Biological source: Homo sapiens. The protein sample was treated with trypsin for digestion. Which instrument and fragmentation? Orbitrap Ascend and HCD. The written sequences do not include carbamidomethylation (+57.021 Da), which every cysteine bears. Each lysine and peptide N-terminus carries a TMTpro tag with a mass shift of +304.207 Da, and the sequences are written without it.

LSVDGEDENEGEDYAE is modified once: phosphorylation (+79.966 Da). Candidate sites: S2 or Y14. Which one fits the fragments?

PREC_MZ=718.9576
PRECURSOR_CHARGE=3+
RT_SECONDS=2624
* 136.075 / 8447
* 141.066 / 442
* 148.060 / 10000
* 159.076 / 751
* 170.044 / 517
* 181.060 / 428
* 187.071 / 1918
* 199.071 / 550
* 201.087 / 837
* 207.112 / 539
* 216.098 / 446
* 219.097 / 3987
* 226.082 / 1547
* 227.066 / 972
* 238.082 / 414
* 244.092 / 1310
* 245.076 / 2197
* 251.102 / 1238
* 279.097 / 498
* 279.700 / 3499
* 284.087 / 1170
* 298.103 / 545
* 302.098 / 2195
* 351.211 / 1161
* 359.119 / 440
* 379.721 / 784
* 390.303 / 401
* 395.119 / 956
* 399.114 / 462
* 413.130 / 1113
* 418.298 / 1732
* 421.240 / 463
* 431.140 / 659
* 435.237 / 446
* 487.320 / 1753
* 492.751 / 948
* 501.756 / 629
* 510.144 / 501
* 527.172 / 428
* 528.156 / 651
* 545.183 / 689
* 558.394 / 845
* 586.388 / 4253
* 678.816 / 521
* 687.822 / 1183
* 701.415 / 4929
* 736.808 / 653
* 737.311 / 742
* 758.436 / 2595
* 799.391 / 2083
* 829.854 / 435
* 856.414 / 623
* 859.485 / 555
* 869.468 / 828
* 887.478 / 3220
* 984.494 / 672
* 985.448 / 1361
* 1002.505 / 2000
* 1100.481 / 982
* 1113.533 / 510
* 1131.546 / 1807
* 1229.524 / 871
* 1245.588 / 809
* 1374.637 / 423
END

S2 is the site: LS(ph)VDGEDENEGEDYAE. Placement on S2 fits b4 at 799.391, b6 at 985.448 and b7 at 1100.481; placement on Y14 does not.

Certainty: 0.99
Annotation:
* 148.060 = y1
* 136.075 = imm. Y
* 701.415 = b4-H3PO4
* 586.388 = b3-H3PO4
* 219.097 = y2
* 887.478 = b6-H3PO4
* 758.436 = b5-H3PO4
* 245.076 = int(ED)
* 302.098 = int(DGE)
* 799.391 = b4
* 1002.505 = b7-H3PO4
* 187.071 = int(GE)
* 1131.546 = b8-H3PO4
* 487.320 = b2-H3PO4
* 418.298 = b1
* 226.082 = int(EN-H2O)
* 985.448 = b6
* 244.092 = int(EN)
* 251.102 = int(DY-CO)
* 284.087 = int(DGE-H2O)
* 1100.481 = b7
* 227.066 = int(ED-H2O)
* 1229.524 = b8
* 201.087 = y2-H2O
* 1245.588 = b9-H3PO4
* 159.076 = int(GE-CO)
* 431.140 = int(GEDE)
* 856.414 = b5
* 279.097 = int(DY)
* 216.098 = int(EN-CO)
* 359.119 = int(DEN)
* 1374.637 = b10-H3PO4
* 390.303 = a1